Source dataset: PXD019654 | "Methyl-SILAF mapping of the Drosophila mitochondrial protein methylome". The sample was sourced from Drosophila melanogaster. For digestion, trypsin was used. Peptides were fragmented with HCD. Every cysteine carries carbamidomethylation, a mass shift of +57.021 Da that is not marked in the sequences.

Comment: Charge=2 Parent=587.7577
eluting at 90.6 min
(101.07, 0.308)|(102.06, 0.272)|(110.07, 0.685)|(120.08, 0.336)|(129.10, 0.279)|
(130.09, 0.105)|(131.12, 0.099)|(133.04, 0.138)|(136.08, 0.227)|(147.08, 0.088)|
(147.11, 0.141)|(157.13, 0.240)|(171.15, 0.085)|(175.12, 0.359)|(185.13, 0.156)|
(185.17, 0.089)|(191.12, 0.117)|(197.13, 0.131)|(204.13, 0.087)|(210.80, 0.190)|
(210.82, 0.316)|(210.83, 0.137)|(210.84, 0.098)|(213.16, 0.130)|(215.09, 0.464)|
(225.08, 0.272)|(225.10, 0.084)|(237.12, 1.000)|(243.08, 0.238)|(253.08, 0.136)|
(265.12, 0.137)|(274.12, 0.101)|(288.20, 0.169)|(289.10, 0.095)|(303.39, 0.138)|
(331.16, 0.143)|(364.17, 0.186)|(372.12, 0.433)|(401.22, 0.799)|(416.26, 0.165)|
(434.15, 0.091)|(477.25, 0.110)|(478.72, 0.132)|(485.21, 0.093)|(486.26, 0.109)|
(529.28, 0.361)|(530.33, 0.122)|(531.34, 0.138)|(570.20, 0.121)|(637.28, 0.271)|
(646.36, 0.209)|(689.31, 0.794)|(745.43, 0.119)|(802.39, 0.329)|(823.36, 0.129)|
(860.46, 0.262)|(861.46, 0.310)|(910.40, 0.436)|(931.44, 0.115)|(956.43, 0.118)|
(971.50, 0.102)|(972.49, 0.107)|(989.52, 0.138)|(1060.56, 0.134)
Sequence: TYSWCLCGK (99%)
Modifications: only the fixed ones; Calculated monoisotopic mass: 1173.4947 Da; Protein match: RE40412p (Dmel\CG3420, Q8SYQ8); Organism: Drosophila melanogaster; Observed mass: 1173.501 Da; Residues the ladder does not order: T1-Y2
Matched peaks: 129.10 y1-H2O+, 130.09 y1-NH3+, 133.04 immonium C(cam), 136.08 immonium Y, 147.11 y1+, 204.13 y2+, 237.12 a2+, 265.12 b2+, 364.17 y3+, 477.25 y4+, 637.28 y5+, 823.36 y6+, 910.40 y7+